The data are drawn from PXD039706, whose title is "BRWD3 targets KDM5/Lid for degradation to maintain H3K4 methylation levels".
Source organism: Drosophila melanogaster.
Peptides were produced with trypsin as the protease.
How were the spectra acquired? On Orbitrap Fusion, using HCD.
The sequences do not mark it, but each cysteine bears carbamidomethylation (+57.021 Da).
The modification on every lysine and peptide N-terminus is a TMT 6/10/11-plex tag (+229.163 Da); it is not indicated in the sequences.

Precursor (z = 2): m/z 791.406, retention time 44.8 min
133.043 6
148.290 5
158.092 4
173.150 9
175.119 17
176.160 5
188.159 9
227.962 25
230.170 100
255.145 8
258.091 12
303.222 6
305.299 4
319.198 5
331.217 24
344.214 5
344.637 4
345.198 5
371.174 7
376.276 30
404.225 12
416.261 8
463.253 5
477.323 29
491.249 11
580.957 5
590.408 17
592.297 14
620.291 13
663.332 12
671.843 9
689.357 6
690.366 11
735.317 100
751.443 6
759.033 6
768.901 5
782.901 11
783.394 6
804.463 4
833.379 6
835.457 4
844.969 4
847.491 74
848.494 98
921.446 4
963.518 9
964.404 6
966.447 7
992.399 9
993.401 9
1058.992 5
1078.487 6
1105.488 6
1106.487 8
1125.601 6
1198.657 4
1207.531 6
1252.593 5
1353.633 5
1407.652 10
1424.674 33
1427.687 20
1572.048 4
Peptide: TCEDPCLTK
Match confidence: 0.99
Mods: only the fixed ones; Taxon: Drosophila melanogaster; Measured neutral mass: 1580.797 Da; Order taken from the database: P5-C6
Marked peaks: 376.276 y1; 477.323 y2; 590.408 y3; 847.491 y5; 331.217 b1; 491.249 b2; 620.291 b3; 735.317 b4; 992.399 b6; 1105.488 b7; 303.222 a1; 463.253 a2; 592.297 a3; 964.404 a6; 371.174 int. PCL; 133.043 immonium C(cam); 230.170 tag ion; 993.401 b6 13C; 1106.487 b7 13C